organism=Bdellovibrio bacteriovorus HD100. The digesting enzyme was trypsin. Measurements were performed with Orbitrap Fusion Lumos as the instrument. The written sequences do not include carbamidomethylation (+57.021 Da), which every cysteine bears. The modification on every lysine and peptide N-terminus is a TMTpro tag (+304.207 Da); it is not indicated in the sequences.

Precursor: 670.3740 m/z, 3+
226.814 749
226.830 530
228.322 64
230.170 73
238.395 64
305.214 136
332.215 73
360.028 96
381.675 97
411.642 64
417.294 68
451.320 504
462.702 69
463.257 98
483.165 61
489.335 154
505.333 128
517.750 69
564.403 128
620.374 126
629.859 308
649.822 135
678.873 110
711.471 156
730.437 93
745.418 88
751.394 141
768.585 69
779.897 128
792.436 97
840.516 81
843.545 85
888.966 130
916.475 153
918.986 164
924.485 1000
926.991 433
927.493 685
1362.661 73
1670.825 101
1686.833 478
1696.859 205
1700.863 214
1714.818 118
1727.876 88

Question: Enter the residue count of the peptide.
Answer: 11 amino acid residues.

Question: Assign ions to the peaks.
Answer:
451.320 → y1 +K
564.403 → y2 +L
711.471 → y3 +F
840.516 → y4 +E
629.859 → y7 2+ +RDF
505.333 → b2 +TV
751.394 → b4 +MD
649.822 → b8 2+
779.897 → b10 2+ +FL
305.214 → tag ion

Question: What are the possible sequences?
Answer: TVMDRDFEFLK
Certainty: 99%
Competing matches: none close

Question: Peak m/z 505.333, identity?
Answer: That peak, m/z 505.333, is b2: the first 2 residues (TV), charge 1+.

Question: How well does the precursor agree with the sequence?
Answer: The theoretical m/z is 670.3722, which gives an error of +2.6 ppm.

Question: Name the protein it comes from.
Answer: Transcription factor CBF/NF-Y/archaeal histone domain-containing protein (Bd3044, Q6MIV3), residues 167 to 177.